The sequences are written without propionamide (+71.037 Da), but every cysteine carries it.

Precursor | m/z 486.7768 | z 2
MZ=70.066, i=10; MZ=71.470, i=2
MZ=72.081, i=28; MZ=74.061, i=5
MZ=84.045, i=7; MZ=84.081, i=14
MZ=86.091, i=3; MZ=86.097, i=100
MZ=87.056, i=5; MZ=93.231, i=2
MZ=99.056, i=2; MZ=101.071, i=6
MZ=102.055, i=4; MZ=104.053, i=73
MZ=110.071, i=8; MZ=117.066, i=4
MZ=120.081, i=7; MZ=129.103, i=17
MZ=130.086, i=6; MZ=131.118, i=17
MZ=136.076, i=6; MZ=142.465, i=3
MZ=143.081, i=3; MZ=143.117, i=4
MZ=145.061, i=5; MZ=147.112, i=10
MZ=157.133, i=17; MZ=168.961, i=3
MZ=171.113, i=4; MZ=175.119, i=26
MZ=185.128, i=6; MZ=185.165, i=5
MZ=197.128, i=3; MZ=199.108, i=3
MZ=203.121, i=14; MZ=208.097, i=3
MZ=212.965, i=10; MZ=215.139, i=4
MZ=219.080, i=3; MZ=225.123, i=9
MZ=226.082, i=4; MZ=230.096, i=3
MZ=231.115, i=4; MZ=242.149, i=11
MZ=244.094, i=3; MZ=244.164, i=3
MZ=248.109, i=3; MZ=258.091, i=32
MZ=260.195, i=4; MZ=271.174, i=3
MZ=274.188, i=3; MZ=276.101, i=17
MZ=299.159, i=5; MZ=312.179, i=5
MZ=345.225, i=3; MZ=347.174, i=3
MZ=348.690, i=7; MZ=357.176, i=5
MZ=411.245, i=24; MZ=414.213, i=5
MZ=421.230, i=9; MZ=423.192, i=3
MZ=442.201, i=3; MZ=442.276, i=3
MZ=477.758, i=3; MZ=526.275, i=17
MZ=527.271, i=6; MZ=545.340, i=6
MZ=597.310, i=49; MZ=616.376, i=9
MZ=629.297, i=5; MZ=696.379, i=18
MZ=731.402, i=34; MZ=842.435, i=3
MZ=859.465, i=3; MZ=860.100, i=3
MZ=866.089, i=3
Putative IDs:
* LQDASLAVR (prob. 99%)
Molecular formula: C41H73N13O14; Calculated monoisotopic mass: 971.5400 Da; Matched intensity: 33%; Source protein: Immunoglobulin superfamily member 23 (PVR, A0AAA9T1Y2); Neutral mass: 971.539 Da
Fragment assignments:
mz,ion
175.12,y1
274.19,y2
345.23,y3
545.34,y5
616.38,y6
731.40,y7
859.47,y8
242.15,b2
357.18,b3
842.44,y8-NH3
421.23,y8-H2O^2+
225.12,b2-NH3
72.08,Imm-V
84.05,Imm-Q-NH3
86.10,Imm-L/I
101.07,Imm-Q

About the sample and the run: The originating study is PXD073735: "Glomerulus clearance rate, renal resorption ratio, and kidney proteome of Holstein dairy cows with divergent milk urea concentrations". The sample comes from Bos taurus. Digestion was done with trypsin. Instrument | Q Exactive HF.